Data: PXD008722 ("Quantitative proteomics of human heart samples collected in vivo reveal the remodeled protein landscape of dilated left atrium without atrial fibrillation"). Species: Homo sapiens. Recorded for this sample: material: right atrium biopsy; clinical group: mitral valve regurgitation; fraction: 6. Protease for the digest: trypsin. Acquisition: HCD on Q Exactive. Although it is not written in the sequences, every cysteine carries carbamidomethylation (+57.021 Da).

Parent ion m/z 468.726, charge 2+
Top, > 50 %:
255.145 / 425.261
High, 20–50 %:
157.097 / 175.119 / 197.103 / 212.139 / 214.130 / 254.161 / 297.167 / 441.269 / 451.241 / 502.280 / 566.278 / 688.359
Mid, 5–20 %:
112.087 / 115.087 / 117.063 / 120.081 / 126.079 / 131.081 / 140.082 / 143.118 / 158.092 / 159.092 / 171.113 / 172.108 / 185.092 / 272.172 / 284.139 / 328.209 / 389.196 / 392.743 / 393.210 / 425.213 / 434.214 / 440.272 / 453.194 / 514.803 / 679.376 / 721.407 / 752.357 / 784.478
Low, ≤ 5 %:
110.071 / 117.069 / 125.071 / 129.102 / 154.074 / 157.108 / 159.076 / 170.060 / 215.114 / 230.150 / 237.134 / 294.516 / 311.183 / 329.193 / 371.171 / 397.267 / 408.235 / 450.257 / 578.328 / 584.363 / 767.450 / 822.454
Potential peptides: {"SPWLM[Oxidation]MR": "55%", "SPWLMM[Oxidation]R": "45%"}
Too few site-determining ions to place the modification firmly.
Protein: Telethonin (TCAP, O15273)
Position in protein: 64-70
Species: Homo sapiens
Precursor neutral mass: 935.437 Da
Peak annotations for the leading candidate: 112.09: immonium R-NH3; 157.10: a2; 157.11: y1-H2O; 158.09: y1-NH3; 159.09: immonium W; 175.12: y1; 185.09: b2; 371.17: b3; 389.20: y3-CH4SO; 393.21: y6-CH4SO^2; 425.21: y6^2; 453.19: y3; 502.28: y4-CH4SO; 566.28: y4; 688.36: y5-CH4SO; 752.36: y5